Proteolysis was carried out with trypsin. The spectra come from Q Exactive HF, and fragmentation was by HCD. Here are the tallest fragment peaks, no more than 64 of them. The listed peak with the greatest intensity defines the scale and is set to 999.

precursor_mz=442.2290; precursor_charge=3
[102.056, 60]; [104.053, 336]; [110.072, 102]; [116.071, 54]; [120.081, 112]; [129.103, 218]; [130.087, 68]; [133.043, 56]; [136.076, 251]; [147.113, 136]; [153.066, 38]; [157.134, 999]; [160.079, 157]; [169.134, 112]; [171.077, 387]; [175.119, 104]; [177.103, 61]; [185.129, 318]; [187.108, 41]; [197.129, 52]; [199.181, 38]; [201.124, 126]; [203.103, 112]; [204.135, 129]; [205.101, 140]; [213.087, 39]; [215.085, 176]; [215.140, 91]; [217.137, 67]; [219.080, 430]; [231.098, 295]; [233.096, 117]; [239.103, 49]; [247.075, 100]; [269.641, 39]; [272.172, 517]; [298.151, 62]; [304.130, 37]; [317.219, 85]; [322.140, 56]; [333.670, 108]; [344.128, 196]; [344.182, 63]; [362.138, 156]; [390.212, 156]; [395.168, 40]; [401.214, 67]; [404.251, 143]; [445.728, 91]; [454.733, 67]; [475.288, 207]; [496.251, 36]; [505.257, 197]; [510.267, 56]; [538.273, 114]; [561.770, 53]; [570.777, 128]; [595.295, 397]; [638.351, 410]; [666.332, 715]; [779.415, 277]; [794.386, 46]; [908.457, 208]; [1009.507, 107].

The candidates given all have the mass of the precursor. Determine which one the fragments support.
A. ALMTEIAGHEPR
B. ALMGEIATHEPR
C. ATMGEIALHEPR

ALMTEIAGHEPR, candidate A. b and y ion matches: 17 for A, 9 for B and 6 for C.

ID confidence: 0.99
Matched peaks:
ion	m/z
E immonium	102.056
M immonium	104.053
H immonium	110.072
a2	157.134
y1	175.119
b2	185.129
internal TE-CO	203.103
internal MT-CO	205.101
internal TE-H2O	213.087
internal MT-H2O	215.085
internal TE	231.098
internal MT	233.096
y4++	269.641
y2	272.172
y5++	298.151
y6++	333.670
internal MTE-H2O	344.128
internal TEI	344.182
internal MTE	362.138
y7++	390.212
internal AGHE	395.168
y3	401.214
y8-H2O++	445.728
y8++	454.733
y9-H2O++	496.251
y9++	505.257
y4	538.273
y10-H2O++	561.770
y10++	570.777
y5	595.295
y6	666.332
y7	779.415
y8	908.457
y9	1009.507